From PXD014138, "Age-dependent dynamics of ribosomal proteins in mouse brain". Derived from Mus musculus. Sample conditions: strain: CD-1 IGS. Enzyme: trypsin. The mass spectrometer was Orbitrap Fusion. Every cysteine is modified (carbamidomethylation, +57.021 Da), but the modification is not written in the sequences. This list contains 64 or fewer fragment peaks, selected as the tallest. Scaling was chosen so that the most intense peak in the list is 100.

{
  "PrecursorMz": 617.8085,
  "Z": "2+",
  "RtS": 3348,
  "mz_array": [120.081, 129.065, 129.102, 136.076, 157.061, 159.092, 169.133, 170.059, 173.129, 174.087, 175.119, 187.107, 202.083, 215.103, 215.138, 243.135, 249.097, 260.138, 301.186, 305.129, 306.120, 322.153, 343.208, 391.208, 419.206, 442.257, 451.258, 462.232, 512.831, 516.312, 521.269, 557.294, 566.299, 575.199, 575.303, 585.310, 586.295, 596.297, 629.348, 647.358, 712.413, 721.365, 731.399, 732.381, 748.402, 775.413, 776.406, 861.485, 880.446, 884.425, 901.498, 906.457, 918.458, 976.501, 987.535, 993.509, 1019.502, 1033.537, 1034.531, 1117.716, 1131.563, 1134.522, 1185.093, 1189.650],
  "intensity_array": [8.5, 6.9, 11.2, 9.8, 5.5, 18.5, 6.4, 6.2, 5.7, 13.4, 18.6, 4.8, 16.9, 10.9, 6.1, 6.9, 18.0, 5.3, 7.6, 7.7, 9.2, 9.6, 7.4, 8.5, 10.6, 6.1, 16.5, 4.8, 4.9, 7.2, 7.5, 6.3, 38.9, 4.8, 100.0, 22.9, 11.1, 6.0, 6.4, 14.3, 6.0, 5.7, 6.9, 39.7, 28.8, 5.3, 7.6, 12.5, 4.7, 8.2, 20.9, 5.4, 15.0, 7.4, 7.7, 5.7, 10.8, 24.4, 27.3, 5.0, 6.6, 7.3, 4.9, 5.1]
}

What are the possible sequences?
1) NSGDLTMEIVR (99%)

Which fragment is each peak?
175.119 = y1, 516.312 = y4, 647.358 = y5, 748.402 = y6, 861.485 = y7, 976.501 = y8, 1033.537 = y9, 202.083 = b2, 629.348 = y5-H2O, 174.087 = a2, 1034.531 = y9 isotope